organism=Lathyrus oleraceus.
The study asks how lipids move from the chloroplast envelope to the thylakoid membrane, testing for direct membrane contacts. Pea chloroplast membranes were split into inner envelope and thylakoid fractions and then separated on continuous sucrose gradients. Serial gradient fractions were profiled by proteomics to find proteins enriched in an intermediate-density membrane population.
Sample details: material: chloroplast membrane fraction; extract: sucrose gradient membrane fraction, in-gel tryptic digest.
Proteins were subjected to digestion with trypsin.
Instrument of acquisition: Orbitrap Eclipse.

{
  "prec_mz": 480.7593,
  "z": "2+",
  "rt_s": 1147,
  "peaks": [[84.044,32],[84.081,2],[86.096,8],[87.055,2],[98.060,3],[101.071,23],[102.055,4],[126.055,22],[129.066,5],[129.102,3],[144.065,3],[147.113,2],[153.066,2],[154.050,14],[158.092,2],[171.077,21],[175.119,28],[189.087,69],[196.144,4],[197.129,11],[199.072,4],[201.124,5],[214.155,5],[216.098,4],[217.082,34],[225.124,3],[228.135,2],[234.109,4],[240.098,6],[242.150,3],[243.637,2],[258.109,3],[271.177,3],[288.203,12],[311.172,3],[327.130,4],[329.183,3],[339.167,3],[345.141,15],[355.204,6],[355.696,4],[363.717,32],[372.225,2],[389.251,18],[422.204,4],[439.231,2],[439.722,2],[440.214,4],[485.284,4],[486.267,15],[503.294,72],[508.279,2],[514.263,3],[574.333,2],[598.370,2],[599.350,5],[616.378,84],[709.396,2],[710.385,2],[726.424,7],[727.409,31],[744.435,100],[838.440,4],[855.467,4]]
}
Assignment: SEQLNTIR, very strong
Modified residues: none
Theoretical neutral mass: 959.5036 Da
Precursor mass error: +0.5 ppm
Intensity explained: 82%
Bond coverage: 6 of 7
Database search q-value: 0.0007
Protein's organism: Pisum sativum
Observed mass: 959.504 Da
Order not fixed by the main ion series: S1-E2
Ion assignments:
m/z 744.435: y6
m/z 616.378: y5
m/z 503.294: y4
m/z 189.087: a2
m/z 217.082: b2
m/z 363.717: y6-H2O^2
m/z 84.044: immonium E-H2O
m/z 727.409: y6-NH3
m/z 175.119: y1
m/z 101.071: immonium Q
m/z 389.251: y3
m/z 486.267: y4-NH3
m/z 345.141: b3
m/z 288.203: y2
m/z 86.096: immonium L/I
m/z 726.424: y6-H2O
m/z 240.098: internal EQ-H2O
m/z 599.350: y5-NH3
m/z 214.155: internal QL-CO
m/z 102.055: immonium E
m/z 855.467: y7-H2O
m/z 440.214: b4-H2O
m/z 216.098: internal NT
m/z 199.072: b2-H2O
m/z 485.284: y4-H2O
m/z 327.130: b3-H2O
m/z 271.177: y2-NH3
m/z 329.183: internal LNT
m/z 311.172: internal LNT-H2O
m/z 242.150: internal QL
m/z 258.109: internal EQ
m/z 158.092: y1-NH3
m/z 598.370: y5-H2O
m/z 228.135: internal LN
m/z 87.055: immonium N
m/z 243.637: y4-NH3^2
m/z 372.225: y3-NH3